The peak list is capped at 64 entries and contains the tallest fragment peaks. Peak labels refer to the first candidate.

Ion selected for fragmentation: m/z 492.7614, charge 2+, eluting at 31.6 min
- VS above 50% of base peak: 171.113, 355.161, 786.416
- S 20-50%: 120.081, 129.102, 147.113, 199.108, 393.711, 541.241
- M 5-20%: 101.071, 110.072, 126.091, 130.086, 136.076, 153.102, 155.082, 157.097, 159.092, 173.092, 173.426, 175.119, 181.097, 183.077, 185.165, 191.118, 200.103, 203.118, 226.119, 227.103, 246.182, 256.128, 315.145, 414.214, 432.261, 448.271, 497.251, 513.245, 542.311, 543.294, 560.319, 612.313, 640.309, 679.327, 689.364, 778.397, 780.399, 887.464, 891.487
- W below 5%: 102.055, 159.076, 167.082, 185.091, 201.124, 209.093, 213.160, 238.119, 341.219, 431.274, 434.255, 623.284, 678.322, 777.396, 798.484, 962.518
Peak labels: Imm-Q at 101.071, Imm-E at 102.055, y1-H2O+ at 129.102, y1-NH3+ at 130.086, y1+ at 147.113, Imm-W at 159.092, a2+ at 171.113, b2-H2O+ at 181.097, b2+ at 199.108, int PE-H2O at 209.093, int PE at 227.103, y2+ at 246.182, int QW at 315.145, int PEQ at 355.161, y6++ at 393.711, int QWV at 414.214, y3+ at 432.261, int PEQW at 541.241, y4-H2O+ at 542.311, y4-NH3+ at 543.294, y4+ at 560.319, int PEQWV at 640.309, y5+ at 689.364, y6+ at 786.416, y7+ at 887.464
Interpretation: PTPEQWVK
Match confidence: high
Molecular formula: C46H69N11O13
Bonds covered: 7 of 7
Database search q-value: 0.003
Observed mass: 983.508 Da
Peptide ends: one end was not made by the enzyme

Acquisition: The proteins were cleaved with trypsin. Acquisition: HCD on Orbitrap Fusion.